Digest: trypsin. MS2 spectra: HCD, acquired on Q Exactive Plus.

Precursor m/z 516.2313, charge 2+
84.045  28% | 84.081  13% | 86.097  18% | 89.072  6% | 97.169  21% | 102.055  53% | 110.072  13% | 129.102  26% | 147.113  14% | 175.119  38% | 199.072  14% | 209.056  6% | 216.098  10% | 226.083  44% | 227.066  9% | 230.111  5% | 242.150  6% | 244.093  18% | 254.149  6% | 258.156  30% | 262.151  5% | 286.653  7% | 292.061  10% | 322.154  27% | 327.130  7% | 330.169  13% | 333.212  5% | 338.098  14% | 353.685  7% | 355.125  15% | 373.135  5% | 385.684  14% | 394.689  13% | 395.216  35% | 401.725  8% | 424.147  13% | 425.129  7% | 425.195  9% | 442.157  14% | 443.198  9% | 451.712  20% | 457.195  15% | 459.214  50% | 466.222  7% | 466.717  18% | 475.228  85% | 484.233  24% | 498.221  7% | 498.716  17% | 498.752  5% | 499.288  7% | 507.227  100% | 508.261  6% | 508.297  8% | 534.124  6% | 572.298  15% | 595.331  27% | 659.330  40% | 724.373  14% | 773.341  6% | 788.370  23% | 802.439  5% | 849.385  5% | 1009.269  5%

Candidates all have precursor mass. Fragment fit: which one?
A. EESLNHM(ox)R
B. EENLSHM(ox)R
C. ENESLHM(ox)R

Candidate C.

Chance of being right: 99%
Peak identities: 84.05 imm. E-H2O, 86.10 imm. L/I, 102.06 a1, 110.07 imm. H, 175.12 y1, 216.10 a2, 226.08 b2-H2O, 227.07 b2-NH3, 244.09 b2, 258.16 y2-CH4SO, 286.65 y4++, 322.15 y2, 330.17 y5++, 355.13 b3-H2O, 373.14 b3, 385.68 y6-H2O++, 394.69 y6++, 395.22 y3-CH4SO, 442.16 b4-H2O, 443.20 y7-NH3++, 451.71 y7++, 459.21 y3, 484.23 precursor-CH4SO++, 507.23 precursor-H2O++, 508.30 y4-CH4SO, 572.30 y4, 595.33 y5-CH4SO, 659.33 y5, 724.37 y6-CH4SO, 788.37 y6